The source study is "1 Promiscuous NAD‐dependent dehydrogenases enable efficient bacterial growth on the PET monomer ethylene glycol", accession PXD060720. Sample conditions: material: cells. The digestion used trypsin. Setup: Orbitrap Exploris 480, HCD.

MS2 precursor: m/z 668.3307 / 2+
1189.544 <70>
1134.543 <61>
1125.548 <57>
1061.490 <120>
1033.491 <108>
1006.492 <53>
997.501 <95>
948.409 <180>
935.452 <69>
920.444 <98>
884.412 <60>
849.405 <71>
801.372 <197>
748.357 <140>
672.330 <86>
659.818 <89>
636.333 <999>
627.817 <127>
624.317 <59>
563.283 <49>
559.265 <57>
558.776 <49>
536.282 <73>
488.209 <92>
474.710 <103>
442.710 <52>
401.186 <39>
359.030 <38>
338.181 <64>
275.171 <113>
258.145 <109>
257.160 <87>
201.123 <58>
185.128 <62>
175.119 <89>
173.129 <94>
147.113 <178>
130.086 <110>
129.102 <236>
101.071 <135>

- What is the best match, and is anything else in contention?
  #1 SREDALEM[Oxidation]LQK | 99%

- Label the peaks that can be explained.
  101.071: immonium Q, 129.102: y1-H2O, 130.086: y1-NH3, 147.113: y1, 257.160: y2-H2O, 258.145: y2-NH3, 275.171: y2, 401.186: b7++, 474.710: b8++, 488.209: b4, 636.333: p-CH4SO++, 659.818: p-NH3++, 672.330: b6, 801.372: b7, 884.412: b8-CH4SO, 948.409: b8, 1033.491: a9, 1061.490: b9, 1125.548: b10-CH4SO, 1189.544: b10
Likely interfering peptide: LATEATPDTPYR, charge 2, m/z 667.83; its peaks: 175.119: y1, 185.128: b2, 338.181: y2, 536.282: y4, 748.357: y6, 849.405: y7, 920.444: y8